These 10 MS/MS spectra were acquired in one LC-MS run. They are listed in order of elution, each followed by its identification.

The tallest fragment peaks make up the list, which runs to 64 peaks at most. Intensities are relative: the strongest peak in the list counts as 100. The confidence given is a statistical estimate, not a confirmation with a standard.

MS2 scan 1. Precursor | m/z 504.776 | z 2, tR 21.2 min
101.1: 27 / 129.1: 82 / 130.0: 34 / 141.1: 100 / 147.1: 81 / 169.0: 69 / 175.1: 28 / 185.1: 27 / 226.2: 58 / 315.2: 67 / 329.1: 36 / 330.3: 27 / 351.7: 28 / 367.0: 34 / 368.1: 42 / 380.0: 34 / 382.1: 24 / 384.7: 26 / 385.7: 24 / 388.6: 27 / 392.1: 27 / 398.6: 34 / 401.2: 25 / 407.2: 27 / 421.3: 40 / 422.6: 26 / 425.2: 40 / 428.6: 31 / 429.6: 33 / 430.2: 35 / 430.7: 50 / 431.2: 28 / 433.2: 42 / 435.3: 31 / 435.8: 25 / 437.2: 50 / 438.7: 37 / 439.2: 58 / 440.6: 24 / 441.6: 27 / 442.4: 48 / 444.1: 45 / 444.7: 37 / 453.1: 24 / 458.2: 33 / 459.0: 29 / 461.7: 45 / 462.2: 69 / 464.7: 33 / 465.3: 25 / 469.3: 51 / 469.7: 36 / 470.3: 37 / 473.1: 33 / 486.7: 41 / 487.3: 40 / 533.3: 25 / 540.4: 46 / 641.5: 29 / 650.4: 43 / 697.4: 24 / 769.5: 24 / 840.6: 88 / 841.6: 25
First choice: QPAATGPAPAK
Probability: 0.90
Elemental formula: C44H73N13O14
Protein match: Peptidase C19 ubiquitin carboxyl-terminal hydrolase domain-containing protein (CHLRE_16g670850v5, A0A2K3CUI0)
Taxon: Chlamydomonas reinhardtii
Order taken from the database: Q1-P2, G6-A8, P9-A10
Annotated peaks: 129.1 y1-H2O, 147.1 y1, 315.2 y3, 226.2 b2, 469.3 b5, 540.4 y6, 368.1 b4, 641.5 y7, 101.1 a1

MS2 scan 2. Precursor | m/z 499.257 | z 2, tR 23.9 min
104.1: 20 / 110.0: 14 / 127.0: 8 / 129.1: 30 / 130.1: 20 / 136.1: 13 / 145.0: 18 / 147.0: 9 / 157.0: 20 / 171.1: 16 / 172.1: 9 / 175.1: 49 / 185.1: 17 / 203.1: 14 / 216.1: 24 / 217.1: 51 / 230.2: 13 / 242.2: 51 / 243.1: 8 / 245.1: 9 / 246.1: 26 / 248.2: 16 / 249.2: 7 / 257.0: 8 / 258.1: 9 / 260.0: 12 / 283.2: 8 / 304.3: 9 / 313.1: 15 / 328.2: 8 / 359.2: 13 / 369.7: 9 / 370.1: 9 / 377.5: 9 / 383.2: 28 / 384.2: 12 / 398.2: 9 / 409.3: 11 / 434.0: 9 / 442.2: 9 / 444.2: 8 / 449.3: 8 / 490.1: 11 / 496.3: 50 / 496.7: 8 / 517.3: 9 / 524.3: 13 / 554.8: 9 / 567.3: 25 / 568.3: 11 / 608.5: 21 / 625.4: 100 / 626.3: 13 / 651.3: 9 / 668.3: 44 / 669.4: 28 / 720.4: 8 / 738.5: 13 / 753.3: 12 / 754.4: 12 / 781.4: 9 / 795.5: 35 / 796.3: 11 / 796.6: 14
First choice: DSGLEIHAR
Probability: 0.99
Elemental formula: C41H68N14O15
Protein match: HTH La-type RNA-binding domain-containing protein (CHLRE_10g441200v5, A0A2K3DAI3)
Taxon: Chlamydomonas reinhardtii
Order taken from the database: D1-S2, A8-R9
Annotated peaks: 625.4 y5, 242.2 b3-H2O, 496.3 y4, 175.1 a2 or y1, 795.5 y7, 383.2 y3, 246.1 y2, 185.1 b2-H2O, 203.1 b2, 110.0 immonium H, 626.3 y5 M+1, 738.5 y6, 260.0 b3, 796.3 y7 M+1, 398.2 y7^2, 369.7 y6^2

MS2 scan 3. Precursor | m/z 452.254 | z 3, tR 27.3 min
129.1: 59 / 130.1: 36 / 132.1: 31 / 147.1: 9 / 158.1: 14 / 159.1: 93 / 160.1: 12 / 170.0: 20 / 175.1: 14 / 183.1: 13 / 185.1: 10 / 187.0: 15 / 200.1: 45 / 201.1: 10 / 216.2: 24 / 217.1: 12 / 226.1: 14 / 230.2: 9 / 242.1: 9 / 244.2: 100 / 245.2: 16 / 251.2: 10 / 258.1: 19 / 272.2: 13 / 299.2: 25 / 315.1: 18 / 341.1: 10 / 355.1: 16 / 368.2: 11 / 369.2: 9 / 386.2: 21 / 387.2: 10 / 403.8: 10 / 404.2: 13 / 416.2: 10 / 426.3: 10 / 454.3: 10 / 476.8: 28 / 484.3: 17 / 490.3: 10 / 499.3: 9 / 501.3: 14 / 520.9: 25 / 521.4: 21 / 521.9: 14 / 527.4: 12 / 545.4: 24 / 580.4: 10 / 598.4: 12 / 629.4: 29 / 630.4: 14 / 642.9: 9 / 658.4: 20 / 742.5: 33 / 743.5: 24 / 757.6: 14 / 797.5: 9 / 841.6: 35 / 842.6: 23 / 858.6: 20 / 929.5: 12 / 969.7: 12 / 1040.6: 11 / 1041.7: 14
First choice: AGWAQVLKQEPK
Probability: 0.99
Elemental formula: C62H99N17O17
Protein match: HTH La-type RNA-binding domain-containing protein (CHLRE_10g441200v5, A0A2K3DAI3)
Taxon: Chlamydomonas reinhardtii
Order taken from the database: A1-G2, Q9-E10
Annotated peaks: 244.2 y2, 159.1 immonium W, 129.1 b2, 841.6 y7, 742.5 y6, 629.4 y5, 520.9 y9^2, 842.6 y7 M+1, 386.2 b4, 484.3 y4-NH3, 630.4 y5 M+1, 501.3 y4, 969.7 y8, 1040.6 y9, 368.2 b4-H2O, 251.2 y4^2, 147.1 y1

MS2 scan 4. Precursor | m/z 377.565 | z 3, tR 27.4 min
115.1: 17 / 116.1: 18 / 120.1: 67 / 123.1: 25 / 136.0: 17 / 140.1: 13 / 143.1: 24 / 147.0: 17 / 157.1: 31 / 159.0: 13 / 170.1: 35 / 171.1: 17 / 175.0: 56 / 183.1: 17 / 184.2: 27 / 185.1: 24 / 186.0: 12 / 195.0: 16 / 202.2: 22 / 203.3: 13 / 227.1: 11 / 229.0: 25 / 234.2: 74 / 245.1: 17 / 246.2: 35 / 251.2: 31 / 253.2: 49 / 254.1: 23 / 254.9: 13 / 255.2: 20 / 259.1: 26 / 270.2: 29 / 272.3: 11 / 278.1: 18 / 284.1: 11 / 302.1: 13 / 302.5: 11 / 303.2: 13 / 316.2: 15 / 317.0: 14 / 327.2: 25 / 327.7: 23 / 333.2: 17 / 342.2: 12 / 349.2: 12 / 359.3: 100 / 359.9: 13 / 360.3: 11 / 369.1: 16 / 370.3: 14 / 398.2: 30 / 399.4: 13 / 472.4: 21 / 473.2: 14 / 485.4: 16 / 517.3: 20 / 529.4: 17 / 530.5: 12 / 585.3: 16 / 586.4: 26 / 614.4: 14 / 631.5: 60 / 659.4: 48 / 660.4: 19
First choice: LRQFGGILAR
Probability: 0.99
Elemental formula: C51H87N17O12
Protein match: Uncharacterized protein (CHLRE_06g270750v5, A0A2K3DND3)
Taxon: Chlamydomonas reinhardtii
Order taken from the database: L1-R2
Annotated peaks: 359.3 y3, 120.1 immonium F, 175.0 y1, 253.2 b2-NH3, 659.4 b6, 246.2 y2, 157.1 y1-H2O, 398.2 b3, 270.2 b2, 586.4 y6, 472.4 y4, 660.4 b6 M+1, 529.4 y5

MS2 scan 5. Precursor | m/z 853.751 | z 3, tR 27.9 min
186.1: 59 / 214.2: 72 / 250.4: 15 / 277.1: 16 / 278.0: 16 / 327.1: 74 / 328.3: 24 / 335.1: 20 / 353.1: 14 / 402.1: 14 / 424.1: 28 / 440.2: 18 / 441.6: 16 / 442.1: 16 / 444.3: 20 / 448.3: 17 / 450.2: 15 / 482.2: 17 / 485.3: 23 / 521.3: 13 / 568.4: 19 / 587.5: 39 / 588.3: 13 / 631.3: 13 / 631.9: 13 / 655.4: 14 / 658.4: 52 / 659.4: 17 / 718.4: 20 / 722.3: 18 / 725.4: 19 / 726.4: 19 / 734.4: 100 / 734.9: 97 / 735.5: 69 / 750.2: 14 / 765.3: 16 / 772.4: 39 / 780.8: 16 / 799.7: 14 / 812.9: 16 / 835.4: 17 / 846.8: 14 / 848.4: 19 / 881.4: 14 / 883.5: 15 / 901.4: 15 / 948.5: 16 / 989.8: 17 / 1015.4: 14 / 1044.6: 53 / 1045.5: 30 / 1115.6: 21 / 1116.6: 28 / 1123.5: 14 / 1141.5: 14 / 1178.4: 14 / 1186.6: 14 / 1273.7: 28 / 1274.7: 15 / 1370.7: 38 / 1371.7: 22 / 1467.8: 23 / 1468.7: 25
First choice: NVILQSC[Carbamidomethyl]YNPPSAAGSQNAGANAVR
Probability: 0.99
Elemental formula: C106H171N35O37S
Protein match: FAS1 domain-containing protein (CHLRE_09g393450v5, A0A2K3DDB9)
Taxon: Chlamydomonas reinhardtii
Order taken from the database: N1-V2, C7-N9, G15-Q17, A21-R25
Annotated peaks: 734.4 y16^2, 327.1 b3, 214.2 b2, 186.1 a2, 1044.6 y11, 658.4 y7, 587.5 y6, 772.4 y8, 1370.7 y15, 1045.5 y11 M+1, 1273.7 y14, 1468.7 y16 M+1, 1467.8 y16, 1371.7 y15 M+1, 1115.6 y12, 725.4 y16-H2O^2, 568.4 b5, 440.2 b4, 659.4 y7 M+1, 883.5 y9-NH3, 1274.7 y14 M+1, 655.4 b6, 1186.6 y13, 1015.4 b20^2, 588.3 y6 M+1

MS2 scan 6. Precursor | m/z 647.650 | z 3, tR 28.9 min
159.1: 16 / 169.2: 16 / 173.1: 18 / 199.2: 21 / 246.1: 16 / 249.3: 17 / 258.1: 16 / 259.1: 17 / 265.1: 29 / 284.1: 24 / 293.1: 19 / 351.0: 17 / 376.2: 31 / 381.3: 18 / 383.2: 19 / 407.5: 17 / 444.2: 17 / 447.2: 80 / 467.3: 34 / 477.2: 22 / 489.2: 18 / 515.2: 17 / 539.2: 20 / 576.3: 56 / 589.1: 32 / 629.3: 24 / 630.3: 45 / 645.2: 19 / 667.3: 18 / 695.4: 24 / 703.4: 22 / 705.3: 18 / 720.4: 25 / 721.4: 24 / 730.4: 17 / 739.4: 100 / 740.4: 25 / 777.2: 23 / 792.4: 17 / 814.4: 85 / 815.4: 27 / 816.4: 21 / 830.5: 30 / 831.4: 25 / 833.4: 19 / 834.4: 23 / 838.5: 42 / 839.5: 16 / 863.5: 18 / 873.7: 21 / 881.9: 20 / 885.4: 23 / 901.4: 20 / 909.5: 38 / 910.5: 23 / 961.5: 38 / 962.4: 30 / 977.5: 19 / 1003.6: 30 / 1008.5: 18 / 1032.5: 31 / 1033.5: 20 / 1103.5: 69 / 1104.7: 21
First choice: ALGRGDEDFAAVYEATQK
Probability: 0.99
Elemental formula: C84H129N23O30
Protein match: Uncharacterized protein (CHLRE_11g467617v5, A0A2K3D7G8)
Taxon: Chlamydomonas reinhardtii
Order taken from the database: A1-D8, T16-K18
Annotated peaks: 739.4 y6, 814.4 b8, 447.2 y4, 1103.5 b11, 576.3 y5, 838.5 y7, 961.5 b9, 909.5 y8, 376.2 y3, 1032.5 b10, 962.4 b9 M+1, 815.4 b8 M+1, 740.4 y6 M+1, 910.5 y8 M+1, 1104.7 b11 M+1, 1033.5 b10 M+1, 381.3 b4-NH3, 839.5 y7 M+1, 258.1 y2-NH3

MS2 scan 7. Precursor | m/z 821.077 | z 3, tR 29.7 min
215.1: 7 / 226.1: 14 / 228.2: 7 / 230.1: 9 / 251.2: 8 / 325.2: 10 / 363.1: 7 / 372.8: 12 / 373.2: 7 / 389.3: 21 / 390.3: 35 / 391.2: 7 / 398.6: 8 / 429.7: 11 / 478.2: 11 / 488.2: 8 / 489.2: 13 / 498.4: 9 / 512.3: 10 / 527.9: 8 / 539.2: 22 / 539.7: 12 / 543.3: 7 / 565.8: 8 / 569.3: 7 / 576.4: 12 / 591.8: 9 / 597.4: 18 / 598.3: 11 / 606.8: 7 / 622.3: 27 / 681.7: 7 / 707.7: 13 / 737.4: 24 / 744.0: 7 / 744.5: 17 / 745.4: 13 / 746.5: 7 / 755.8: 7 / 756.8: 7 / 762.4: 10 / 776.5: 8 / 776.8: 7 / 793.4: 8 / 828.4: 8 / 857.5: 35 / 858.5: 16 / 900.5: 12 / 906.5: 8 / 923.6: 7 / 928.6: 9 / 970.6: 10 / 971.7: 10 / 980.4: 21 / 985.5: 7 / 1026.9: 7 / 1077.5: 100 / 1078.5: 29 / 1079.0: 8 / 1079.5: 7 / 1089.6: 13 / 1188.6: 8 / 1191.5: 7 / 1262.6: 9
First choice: KAGAVAVM[Oxidation]IITQANPGWDGSDSTR
Probability: 0.99
Elemental formula: C104H169N31O36S
Protein match: Uncharacterized protein (CHLRE_09g404900v5, A0A2K3DCK1)
Taxon: Chlamydomonas reinhardtii
Order taken from the database: K1-A6, T11-Q12, G16-W17, G19-S20, S22-R24
Annotated peaks: 1077.5 y10, 857.5 b9, 1078.5 y10 M+1, 622.3 y6, 737.4 y7, 539.2 y10^2, 980.4 y9, 597.4 b7, 744.5 b8, 858.5 b9 M+1, 372.8 b8^2, 429.7 b9^2, 478.2 y4, 970.6 b10, 498.4 b6, 591.8 b12-NH3^2 or b12-H2O^2, 1262.6 y12, 569.3 a7, 363.1 y3, 1191.5 y11

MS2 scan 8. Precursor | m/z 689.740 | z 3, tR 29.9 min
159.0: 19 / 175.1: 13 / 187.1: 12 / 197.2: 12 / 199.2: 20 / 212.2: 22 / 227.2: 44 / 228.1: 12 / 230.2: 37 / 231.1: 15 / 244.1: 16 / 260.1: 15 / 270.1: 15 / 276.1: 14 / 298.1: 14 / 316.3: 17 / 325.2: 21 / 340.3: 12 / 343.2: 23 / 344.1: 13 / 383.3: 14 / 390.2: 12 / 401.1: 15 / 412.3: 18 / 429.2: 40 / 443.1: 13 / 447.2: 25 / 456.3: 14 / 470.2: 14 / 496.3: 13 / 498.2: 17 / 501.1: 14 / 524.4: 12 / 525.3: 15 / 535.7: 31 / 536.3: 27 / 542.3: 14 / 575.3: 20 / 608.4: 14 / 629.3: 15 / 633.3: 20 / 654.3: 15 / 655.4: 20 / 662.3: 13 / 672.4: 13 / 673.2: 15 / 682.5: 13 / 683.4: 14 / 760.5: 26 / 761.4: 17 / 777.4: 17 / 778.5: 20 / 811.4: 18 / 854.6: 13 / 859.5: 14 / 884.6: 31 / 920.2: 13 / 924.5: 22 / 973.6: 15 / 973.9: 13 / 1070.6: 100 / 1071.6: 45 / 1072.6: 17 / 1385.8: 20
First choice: TKIILISDIPNVGKEGEIK
Probability: 0.99
Elemental formula: C93H163N23O29
Protein match: Large ribosomal subunit protein bL9c (CHLRE_12g556050v5, A0A2K3D5T7)
Taxon: Chlamydomonas reinhardtii
Order taken from the database: T1-K2, S7-D8, G13-K14, G16-E17, I18-K19
Annotated peaks: 1070.6 y10, 1071.6 y10 M+1, 429.2 y4-NH3, 230.2 b2, 884.6 b8, 535.7 y10^2, 760.5 y7, 343.2 b3, 212.2 b2-H2O, 325.2 b3-H2O or y9^3, 575.3 y5, 1385.8 y13, 811.4 b15^2, 260.1 y2, 973.6 y9, 859.5 y8, 456.3 b4, 682.5 b6

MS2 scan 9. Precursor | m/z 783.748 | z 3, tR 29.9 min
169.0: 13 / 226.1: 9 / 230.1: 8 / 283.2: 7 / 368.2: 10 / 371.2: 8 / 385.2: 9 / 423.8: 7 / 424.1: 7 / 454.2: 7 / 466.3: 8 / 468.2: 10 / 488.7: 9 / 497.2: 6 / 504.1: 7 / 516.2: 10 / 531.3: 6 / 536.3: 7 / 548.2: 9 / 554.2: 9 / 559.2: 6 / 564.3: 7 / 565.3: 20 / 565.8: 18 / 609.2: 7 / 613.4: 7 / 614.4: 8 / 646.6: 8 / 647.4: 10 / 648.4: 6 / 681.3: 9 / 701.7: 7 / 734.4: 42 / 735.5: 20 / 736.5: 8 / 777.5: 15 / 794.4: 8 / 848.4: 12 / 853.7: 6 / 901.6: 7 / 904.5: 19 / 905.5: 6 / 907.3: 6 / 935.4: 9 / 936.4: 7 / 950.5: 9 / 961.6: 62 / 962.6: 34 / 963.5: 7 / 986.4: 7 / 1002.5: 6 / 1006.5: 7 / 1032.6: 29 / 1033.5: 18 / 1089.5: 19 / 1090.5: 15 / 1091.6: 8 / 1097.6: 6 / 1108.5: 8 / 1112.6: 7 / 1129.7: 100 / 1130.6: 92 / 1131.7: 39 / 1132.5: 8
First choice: ISKGLDYSAATLPAGGLSVC[Carbamidomethyl]VNR
Probability: 0.99
Elemental formula: C101H169N29O33S
Protein match: Pherophorin-C3 protein (CHLRE_06g278162v5, Q3HTK4)
Taxon: Chlamydomonas reinhardtii
Order taken from the database: I1-D6, S8-A9, G16-L17, C20-R23
Annotated peaks: 1129.7 y11, 961.6 y9, 734.4 y6, 962.6 y9 M+1, 1032.6 y10, 735.5 y6 M+1, 565.3 y11^2, 904.5 y8, 1089.5 b11-H2O, 1033.5 y10 M+1, 1090.5 b11-H2O M+1, 777.5 b7, 468.2 b9^2, 647.4 y5, 368.2 b4-H2O, 935.4 b9, 554.2 b11^2, 548.2 y4, 371.2 y3-NH3, 614.4 b6, 1112.6 y11-NH3, 1006.5 b10, 901.6 b19^2, 905.5 y8 M+1, 531.3 y4-NH3

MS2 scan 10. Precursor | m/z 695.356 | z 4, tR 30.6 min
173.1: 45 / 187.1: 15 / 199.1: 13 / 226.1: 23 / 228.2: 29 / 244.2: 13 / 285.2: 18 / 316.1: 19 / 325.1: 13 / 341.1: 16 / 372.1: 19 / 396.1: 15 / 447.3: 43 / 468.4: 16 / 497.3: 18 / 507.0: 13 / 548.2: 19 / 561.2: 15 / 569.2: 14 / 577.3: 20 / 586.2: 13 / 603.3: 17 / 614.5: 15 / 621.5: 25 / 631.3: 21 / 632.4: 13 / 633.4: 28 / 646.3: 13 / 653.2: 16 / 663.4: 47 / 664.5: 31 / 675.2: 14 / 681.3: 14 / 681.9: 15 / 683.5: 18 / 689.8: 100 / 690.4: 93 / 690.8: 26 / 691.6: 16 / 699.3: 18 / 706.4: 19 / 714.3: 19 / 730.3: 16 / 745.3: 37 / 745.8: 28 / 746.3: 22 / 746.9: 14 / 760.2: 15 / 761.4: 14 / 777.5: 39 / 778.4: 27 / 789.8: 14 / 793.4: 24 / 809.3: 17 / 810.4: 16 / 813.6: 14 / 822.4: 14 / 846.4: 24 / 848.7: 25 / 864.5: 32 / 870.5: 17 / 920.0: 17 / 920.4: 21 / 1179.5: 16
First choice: SINMGTLSGVQLAQPQTNFKPYGGNR
Probability: 0.90
Elemental formula: C120H192N36O38S
Protein match: Uncharacterized protein (CHLRE_12g498250v5, A8JGK1)
Taxon: Chlamydomonas reinhardtii
Order taken from the database: S1-N3, M4-Q11, A13-Q14, P15-Q16, T17-K20, P21-R26
Annotated peaks: 689.8 y12^2, 663.4 y6, 173.1 a2, 846.4 y15^2, 577.3 y10^2, 548.2 y5-H2O, 699.3 b7-H2O, 789.8 y14^2, 813.6 b16^2, 822.4 y23^3, 646.3 y6-NH3

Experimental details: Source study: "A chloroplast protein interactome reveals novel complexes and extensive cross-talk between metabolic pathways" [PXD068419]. Species: Chlamydomonas reinhardtii. Cryo-ground cells, digitonin solubilization, anti-FLAG magnetic bead pull-down with 3xFLAG peptide elution, short SDS-PAGE, in-gel trypsin digestion; nanoLC C18 30-min gradient, Orbitrap Fusion Lumos DDA positive mode, HCD ion-trap MS2. Sample conditions: material: cells; genotype: expressing Venus-3xFLAG-tagged chloroplast protein; treatment: anti-FLAG affinity purification; medium: TP medium, air bubbling, 150 umol photons m-2 s-1 light; extract: FLAG pull-down eluate, in-gel tryptic digest. Proteolytic enzyme: trypsin. Recorded on Orbitrap Fusion Lumos. Fragment masses are of low resolution, good to about 0.5 m/z.